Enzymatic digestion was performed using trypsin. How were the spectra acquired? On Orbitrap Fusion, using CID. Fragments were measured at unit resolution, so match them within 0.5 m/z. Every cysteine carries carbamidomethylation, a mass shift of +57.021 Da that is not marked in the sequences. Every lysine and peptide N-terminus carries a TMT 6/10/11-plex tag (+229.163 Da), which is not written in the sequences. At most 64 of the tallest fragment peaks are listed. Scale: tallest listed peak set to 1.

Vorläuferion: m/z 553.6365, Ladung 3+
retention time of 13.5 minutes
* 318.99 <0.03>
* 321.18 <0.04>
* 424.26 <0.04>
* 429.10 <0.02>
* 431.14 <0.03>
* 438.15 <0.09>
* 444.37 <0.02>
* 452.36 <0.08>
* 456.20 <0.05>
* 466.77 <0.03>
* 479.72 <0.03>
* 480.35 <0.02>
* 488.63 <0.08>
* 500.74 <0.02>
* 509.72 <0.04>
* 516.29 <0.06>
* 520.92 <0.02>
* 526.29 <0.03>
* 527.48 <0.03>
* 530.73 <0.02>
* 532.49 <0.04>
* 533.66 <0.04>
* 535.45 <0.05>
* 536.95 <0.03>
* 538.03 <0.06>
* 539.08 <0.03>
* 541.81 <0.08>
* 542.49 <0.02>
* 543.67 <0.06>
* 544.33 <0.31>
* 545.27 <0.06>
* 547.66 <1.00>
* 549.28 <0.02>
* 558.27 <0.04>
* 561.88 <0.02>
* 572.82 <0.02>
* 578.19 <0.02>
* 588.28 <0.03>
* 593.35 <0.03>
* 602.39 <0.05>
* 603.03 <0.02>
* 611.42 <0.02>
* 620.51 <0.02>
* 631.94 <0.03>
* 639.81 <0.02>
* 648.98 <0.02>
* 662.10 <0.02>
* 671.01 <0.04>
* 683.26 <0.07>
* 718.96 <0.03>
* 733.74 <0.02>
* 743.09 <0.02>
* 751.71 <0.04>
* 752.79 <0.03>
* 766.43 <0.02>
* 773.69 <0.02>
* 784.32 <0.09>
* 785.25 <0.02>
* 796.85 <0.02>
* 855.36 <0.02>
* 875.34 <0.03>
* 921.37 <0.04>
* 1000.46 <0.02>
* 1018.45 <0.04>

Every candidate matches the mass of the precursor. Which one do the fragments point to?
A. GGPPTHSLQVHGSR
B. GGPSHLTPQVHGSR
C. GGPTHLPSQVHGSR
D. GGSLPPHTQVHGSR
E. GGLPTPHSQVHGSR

(D)

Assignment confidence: 0.99
Annotated peaks:
ion	m/z
y4	456.20
y6	683.26
y7	784.32
y8	921.37
y9	1018.45
y9 2+	509.72
y10 2+	558.27
b3	431.14
b4	544.33
b7	875.34
b10 2+	602.39
b4-H2O	526.29
b7 2+ or y4-H2O	438.15
y8-H2O 2+ or y13-H2O 3+	452.36
p-H2O 3+	547.66
b4 13C	545.27
y7 13C	785.25